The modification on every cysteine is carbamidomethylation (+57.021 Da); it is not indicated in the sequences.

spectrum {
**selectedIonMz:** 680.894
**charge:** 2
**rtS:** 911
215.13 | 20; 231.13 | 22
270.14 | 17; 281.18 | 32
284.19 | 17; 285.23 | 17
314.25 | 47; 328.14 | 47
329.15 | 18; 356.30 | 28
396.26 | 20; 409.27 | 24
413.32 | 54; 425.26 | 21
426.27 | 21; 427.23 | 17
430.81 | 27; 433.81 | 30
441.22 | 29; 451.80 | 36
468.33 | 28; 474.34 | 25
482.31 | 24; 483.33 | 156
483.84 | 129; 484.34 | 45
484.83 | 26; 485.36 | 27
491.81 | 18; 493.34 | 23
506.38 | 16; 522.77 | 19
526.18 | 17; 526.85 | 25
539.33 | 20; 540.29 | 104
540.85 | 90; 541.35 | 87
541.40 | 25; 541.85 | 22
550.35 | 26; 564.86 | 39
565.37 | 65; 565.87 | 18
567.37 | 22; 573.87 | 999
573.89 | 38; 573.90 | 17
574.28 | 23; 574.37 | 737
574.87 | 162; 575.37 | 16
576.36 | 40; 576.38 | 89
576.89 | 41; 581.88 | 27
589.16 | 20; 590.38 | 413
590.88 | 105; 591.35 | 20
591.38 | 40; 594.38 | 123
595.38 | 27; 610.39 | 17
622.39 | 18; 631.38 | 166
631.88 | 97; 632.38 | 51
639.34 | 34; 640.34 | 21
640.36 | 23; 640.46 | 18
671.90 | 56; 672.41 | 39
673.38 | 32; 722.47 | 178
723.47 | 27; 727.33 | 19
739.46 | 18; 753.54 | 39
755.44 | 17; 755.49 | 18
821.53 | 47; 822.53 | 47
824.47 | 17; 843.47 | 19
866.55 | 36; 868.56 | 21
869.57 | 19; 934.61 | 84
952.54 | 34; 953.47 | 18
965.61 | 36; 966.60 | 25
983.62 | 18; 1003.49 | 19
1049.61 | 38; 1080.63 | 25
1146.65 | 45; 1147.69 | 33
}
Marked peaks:
- y2, 281.18
- y5, 594.38
- y6, 722.47
- y7, 821.53
- y8, 934.61
- y9, 1049.61
- y10, 1146.65
- y10²⁺, 573.87
- y11²⁺, 631.38
- b5, 540.29
- b6, 639.34
- b8, 824.47
- b9, 952.54
- b10, 1080.63
- b10²⁺, 540.85
- b11²⁺, 590.38
- y5-H2O, 576.38
- y5 iso1, 595.38
- y6 iso1, 723.47
- b9 iso1, 953.47
- y10 iso1, 1147.69
Proposed sequence: VDPDLVKGKKVY 99%
Modified residues: none | Chemical formula: C63H105N15O18 | Share of listed intensity explained: 43% | Bond coverage: 11 of 11 | Source protein: S-arrestin (SAG, P10523) | Location: 51-62

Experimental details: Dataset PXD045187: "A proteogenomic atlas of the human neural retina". Origin (species): Homo sapiens. Sample conditions: material: neural retina; clinical group: healthy (no visual impairment). Proteolysis was carried out with chymotrypsin. Spectrometer: timsTOF Pro 2. Fragment tolerance: 0.5 m/z.